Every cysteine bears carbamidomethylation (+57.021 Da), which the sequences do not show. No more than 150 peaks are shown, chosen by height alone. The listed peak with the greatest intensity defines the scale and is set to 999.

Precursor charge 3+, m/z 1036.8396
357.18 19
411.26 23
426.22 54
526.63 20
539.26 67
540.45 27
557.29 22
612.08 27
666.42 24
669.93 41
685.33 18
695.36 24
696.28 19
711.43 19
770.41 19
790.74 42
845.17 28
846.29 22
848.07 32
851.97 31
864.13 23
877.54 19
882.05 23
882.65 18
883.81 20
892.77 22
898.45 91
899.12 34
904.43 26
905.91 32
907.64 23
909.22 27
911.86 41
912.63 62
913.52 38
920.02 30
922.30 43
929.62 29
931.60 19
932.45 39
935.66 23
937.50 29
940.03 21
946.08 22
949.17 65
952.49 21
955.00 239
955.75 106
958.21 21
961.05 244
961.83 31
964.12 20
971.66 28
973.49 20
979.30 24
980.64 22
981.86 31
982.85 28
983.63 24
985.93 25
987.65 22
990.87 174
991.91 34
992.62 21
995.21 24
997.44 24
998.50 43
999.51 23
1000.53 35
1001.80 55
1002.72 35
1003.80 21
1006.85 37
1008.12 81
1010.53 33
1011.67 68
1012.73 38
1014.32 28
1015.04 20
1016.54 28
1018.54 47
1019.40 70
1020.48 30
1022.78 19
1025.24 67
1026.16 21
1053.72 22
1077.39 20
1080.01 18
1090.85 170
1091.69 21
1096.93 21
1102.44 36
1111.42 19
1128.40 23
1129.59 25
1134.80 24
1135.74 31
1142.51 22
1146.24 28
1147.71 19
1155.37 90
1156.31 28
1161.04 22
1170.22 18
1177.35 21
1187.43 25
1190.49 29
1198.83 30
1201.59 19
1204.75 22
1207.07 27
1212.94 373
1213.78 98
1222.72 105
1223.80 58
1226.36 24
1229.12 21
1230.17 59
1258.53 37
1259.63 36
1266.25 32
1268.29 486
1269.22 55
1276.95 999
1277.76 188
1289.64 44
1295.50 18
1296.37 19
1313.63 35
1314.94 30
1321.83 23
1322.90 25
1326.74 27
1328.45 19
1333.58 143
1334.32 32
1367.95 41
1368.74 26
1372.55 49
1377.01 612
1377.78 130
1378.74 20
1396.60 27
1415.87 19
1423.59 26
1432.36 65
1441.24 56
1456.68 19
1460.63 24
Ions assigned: 695.36 y6, 1222.72 y11, 898.45 y16++, 955.00 y17++, 990.87 y18++, 1090.85 y20++, 1155.37 y21++, 1212.94 y22++, 1276.95 y23++, 1333.58 y24++, 1377.01 y25++, 961.05 y26+++, 557.29 b5, 1223.80 y11 M+1
Peptide call: DLQSIQDEISALTDEIDGISNRTEFNGK
Confidence: very strong
Modifications: none | Elemental formula: C130H210N36O52 | Monoisotopic mass: 3107.4895 Da | Mass error: +2.4 ppm | Bond coverage: 12 of 27 | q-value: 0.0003 | Species: Bacillus subtilis | Neutral mass: 3107.497 Da | Cleavage: one end was not made by the enzyme

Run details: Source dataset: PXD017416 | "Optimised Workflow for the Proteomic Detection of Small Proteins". Organism: Bacillus subtilis subsp. subtilis str. 168. Conditions of this sample: strain: 168 trp+; material: cells (intracellular proteins); extract: Arg-C digest; method: LTQ Orbitrap Elite, CID. Fragmentation mode: CID. Fragment masses are of low resolution, good to about 0.5 m/z.